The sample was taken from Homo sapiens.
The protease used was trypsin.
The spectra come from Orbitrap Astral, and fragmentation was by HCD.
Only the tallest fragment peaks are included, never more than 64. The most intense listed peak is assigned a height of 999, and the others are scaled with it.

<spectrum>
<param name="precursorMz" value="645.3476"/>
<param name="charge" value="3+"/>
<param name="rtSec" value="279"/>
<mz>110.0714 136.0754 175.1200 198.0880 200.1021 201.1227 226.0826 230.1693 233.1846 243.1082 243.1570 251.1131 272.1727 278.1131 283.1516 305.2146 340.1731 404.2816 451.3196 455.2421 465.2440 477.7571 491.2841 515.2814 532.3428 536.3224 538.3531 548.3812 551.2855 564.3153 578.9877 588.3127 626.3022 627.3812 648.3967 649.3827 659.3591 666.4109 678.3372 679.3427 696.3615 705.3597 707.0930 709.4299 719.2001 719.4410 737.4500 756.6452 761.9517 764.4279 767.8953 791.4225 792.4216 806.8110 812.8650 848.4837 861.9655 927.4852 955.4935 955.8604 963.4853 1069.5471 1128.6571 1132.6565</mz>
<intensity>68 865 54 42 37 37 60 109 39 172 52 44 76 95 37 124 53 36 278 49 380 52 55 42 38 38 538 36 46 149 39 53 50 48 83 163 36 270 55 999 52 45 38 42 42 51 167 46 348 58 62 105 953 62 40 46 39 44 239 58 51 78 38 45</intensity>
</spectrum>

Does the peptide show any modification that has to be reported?
Yes. The peptide carries the following: a TMTpro tag on the N-terminus, carbamidomethylation on C1 and a TMTpro tag on K11.

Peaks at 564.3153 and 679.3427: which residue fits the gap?
Spacing 115.0274 -> aspartate (D), residue mass 115.0269.

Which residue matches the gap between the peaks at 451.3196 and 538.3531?
Here the gap is 87.0335, a match for serine (S) with its residue mass of 87.0320.

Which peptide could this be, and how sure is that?
[TMTpro]-C[Carbamidomethyl]VDLYNQAQSK[TMTpro]
Match confidence: very high, 99%

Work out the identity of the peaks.
136.0754	imm(Y)
200.1021	int. QA
243.1082	int. NQ
278.1131	int. YN
305.2146	whole tag
451.3196	y1
465.2440	b1
536.3224	a2
538.3531	y2
564.3153	b2
648.3967	y3-H2O
649.3827	y3-NH3
666.4109	y3
679.3427	b3
719.4410	y4-H2O
737.4500	y4
764.4279	a4
792.4216	b4
848.4837	y5-NH3
955.4935	b5
1069.5471	b6

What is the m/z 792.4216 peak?
m/z 792.4216 is due to b4, that is, the first 4 residues (CVDL), charge 1+.